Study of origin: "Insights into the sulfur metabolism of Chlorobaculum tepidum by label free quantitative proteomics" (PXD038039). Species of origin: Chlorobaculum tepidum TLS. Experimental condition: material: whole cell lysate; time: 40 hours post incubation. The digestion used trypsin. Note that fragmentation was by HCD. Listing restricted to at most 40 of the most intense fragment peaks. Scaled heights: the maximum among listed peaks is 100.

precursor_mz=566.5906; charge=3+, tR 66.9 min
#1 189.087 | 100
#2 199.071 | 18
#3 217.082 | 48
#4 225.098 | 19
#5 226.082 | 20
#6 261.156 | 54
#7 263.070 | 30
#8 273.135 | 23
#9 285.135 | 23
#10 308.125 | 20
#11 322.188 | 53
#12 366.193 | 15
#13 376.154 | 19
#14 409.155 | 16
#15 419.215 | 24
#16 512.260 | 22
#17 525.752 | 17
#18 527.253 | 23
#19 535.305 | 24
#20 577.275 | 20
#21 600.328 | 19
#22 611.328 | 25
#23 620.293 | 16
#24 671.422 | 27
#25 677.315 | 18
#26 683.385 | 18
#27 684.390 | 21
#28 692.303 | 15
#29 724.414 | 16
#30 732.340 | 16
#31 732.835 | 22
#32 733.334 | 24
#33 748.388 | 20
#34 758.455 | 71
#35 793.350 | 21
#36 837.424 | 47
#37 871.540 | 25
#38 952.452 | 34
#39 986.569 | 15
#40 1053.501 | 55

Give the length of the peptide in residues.
14 residues long.

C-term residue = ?
K, that is, lysine.

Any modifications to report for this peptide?
The answer is no.

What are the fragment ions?
261.156 -> y2, 837.424 -> y7, 419.215 -> y7++, 952.452 -> y8, 1053.501 -> y9, 527.253 -> y9++, 620.293 -> y10++, 677.315 -> y11++, 217.082 -> b2, 732.340 -> y12-H2O++, 732.835 -> y12-NH3++, 199.071 -> b2-H2O, 189.087 -> a2, 733.334 -> y12-NH3++ isotope

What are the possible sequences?
SEQNWTDTGRFDNK
Est. probability: 99%

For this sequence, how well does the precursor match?
The m/z should be 566.5887 in theory, so the error is +3.4 ppm.

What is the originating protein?
Methyltransferase, putative (CT0890, Q8KE04), residues 2 to 15.

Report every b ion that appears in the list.
b2.